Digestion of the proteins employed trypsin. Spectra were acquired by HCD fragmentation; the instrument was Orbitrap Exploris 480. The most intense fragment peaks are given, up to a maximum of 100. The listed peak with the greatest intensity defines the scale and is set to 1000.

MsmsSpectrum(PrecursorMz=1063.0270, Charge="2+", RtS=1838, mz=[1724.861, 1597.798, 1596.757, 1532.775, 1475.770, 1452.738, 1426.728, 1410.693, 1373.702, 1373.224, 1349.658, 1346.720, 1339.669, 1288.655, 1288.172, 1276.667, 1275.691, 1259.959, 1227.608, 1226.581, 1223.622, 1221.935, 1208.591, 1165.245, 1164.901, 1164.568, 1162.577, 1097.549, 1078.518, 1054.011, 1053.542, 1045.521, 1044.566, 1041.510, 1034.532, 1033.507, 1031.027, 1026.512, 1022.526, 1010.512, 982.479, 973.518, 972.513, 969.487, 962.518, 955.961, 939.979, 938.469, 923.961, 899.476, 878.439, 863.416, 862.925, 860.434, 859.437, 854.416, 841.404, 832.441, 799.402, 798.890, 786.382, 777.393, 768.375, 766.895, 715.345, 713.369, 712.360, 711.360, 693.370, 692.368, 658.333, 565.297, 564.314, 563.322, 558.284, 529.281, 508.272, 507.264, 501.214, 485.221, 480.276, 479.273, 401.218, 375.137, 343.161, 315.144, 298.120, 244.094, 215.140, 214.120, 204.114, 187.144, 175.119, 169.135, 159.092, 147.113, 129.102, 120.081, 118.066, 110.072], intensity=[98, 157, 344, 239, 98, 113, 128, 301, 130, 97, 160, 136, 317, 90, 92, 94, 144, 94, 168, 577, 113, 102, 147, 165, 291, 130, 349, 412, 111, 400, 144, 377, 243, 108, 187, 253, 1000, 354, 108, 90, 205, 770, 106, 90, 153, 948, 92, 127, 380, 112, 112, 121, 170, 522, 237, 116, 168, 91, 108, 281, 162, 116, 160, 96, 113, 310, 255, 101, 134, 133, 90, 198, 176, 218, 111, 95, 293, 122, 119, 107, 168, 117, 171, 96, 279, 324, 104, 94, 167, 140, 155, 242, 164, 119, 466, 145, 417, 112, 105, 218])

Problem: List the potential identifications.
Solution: TIWQGEAIEAGKNLEM(ox)YR
Match confidence: firm
Not ruled out: none

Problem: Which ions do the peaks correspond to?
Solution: 175.119 -> y1 | 485.221 -> y3 | 969.487 -> y7 | 1026.512 -> y8 | 1097.549 -> y9 | 1226.581 -> y10 | 1339.669 -> y11 | 1410.693 -> y12 | 1596.757 -> y14 | 798.890 -> y14++ | 1724.861 -> y15 | 862.925 -> y15++ | 955.961 -> y16++ | 215.140 -> b2 | 401.218 -> b3 | 529.281 -> b4 | 715.345 -> b6 | 786.382 -> b7 | 899.476 -> b8 | 777.393 -> y6-CH4SO | 1208.591 -> y10-H2O | 1346.720 -> y12-CH4SO | 1532.775 -> y14-CH4SO | 766.895 -> y14-CH4SO++ | 854.416 -> y15-NH3++ | 923.961 -> y16-CH4SO++ | 768.375 -> b7-H2O | 1010.512 -> b9-H2O | 187.144 -> a2 | 1031.027 -> prec-CH4SO++ | 1054.011 -> prec-H2O++ | 501.214 -> int. WQGE | 159.092 -> imm W

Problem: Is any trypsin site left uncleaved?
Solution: Missed after K12; count 1.